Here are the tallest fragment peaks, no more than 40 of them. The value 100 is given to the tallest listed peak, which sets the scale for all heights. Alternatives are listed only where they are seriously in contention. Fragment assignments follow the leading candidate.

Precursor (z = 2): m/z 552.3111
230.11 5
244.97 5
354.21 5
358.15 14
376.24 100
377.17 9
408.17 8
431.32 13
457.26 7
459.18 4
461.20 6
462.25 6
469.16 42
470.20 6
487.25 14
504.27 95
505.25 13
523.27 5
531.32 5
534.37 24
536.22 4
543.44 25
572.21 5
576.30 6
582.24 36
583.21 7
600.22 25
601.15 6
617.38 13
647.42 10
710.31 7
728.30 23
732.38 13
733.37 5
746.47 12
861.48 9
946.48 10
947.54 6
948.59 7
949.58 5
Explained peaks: y1 = 376.24; y2 = 504.27; y3 = 617.38; y4 = 732.38; y5 = 861.48; y5 2+ = 431.32; b5 = 600.22; b6 = 728.30; b3-H2O = 354.21; b4-H2O = 469.16; b5-H2O = 582.24; b6-H2O = 710.31; a4 = 459.18; a5 = 572.21; b4 or y2-NH3 = 487.25; p-H2O 2+ = 543.44; y1 isotope = 377.17; b4-H2O isotope = 470.20; y2 isotope = 505.25; b5-H2O isotope = 583.21; b5 isotope = 601.15; y4 isotope = 733.37
Peptide matches:
1. ELEDLQK(+229.16) | high
PTMs: a TMT 6/10/11-plex tag on K7; Molecular formula: C45[13C]4H83N10[15N]O17; Matched intensity: 77%; Protein: Ubiquitin/ISG15-conjugating enzyme E2 L6 (UBE2L6, O14933); Protein's organism: Homo sapiens; Neutral mass: 1102.608 Da; Order not fixed by the main ion series: E1-L2

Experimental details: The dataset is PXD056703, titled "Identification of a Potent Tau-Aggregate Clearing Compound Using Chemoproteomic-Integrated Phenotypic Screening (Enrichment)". Sample source (organism): Homo sapiens. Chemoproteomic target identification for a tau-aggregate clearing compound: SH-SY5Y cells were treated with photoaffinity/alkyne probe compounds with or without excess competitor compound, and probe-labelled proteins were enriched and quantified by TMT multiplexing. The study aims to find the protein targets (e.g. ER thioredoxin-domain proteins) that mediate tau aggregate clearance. The sample: strain: SH-SY5Y; material: cell lysate; extract: streptavidin enrichment of probe-labelled proteins. Protease: trypsin. Instrument: Orbitrap Fusion Lumos; fragmentation: CID. Fragment m/z values are accurate only to about 0.5.